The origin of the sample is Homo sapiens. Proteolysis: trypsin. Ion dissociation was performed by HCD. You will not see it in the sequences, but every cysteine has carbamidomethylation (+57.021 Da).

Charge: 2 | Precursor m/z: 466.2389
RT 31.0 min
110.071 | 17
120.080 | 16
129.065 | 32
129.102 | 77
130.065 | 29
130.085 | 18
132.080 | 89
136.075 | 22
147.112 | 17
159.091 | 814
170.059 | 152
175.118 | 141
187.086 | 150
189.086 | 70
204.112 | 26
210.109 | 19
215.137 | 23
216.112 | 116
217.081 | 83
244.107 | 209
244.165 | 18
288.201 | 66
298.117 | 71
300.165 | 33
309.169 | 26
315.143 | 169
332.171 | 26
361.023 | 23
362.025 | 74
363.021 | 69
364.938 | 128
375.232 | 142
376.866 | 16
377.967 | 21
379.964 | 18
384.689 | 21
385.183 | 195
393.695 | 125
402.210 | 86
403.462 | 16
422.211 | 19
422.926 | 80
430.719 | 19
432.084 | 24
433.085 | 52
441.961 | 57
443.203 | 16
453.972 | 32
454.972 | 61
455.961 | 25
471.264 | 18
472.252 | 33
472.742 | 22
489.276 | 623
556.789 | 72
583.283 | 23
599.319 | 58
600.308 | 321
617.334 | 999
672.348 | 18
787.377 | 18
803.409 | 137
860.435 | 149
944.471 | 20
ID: AGWQNSIR
Confidence: high, 99%
Modified residues: none
Elemental formula: C40H62N14O12
Matched intensity: 68%
Bond coverage: 7 of 7
Order not shown by the fragments: none
Ion assignments: 175.118 [y1+], 288.201 [y2+], 375.232 [y3+], 489.276 [y4+], 617.334 [y5+], 309.169 [y5++], 803.409 [y6+], 402.210 [y6++], 860.435 [y7+], 430.719 [y7++], 129.065 [b2+], 315.143 [b3+], 443.203 [b4+], 471.264 [y4-H2O+], 472.252 [y4-NH3+], 599.319 [y5-H2O+], 600.308 [y5-NH3+], 300.165 [y5-H2O++], 393.695 [y6-NH3++], 422.211 [y7-NH3++], 216.112 [int(GW-CO)], 244.107 [int(GW)], 159.091 [W immonium]